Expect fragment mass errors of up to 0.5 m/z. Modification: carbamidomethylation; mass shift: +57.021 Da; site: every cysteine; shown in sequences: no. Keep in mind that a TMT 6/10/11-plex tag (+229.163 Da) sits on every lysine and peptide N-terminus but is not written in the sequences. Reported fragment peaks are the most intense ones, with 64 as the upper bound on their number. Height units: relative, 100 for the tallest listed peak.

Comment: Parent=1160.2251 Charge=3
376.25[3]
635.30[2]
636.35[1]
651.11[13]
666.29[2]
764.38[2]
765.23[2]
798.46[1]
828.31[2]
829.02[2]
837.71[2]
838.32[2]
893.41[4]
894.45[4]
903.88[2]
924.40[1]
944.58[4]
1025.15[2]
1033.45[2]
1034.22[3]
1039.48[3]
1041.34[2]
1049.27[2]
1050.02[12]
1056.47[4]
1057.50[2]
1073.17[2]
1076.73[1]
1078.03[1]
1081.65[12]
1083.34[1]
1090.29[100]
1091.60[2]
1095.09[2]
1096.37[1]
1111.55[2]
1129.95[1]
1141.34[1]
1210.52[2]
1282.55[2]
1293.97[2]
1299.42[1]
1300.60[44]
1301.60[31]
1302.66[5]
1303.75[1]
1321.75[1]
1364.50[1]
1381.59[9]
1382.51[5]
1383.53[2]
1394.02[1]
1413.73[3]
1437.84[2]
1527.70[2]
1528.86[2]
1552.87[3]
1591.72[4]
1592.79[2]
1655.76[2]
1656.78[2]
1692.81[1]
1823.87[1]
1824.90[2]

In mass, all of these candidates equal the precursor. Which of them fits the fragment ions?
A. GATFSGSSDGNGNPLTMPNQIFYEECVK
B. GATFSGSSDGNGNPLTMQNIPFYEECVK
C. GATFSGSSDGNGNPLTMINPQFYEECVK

B fits best.

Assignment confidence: 0.99
Peak identities:
376.25	y1
635.30	y3
651.11	y8++
764.38	y4
765.23	y4 iso1
893.41	y5
944.58	y13++
1033.45	b19++
1050.02	y15++
1056.47	y6
1057.50	y6 iso1
1090.29	b20++
1300.60	y8
1301.60	y8 iso1
1381.59	b13
1382.51	b13 iso1
1413.73	y9
1591.72	b15
1592.79	b15 iso1
1692.81	b16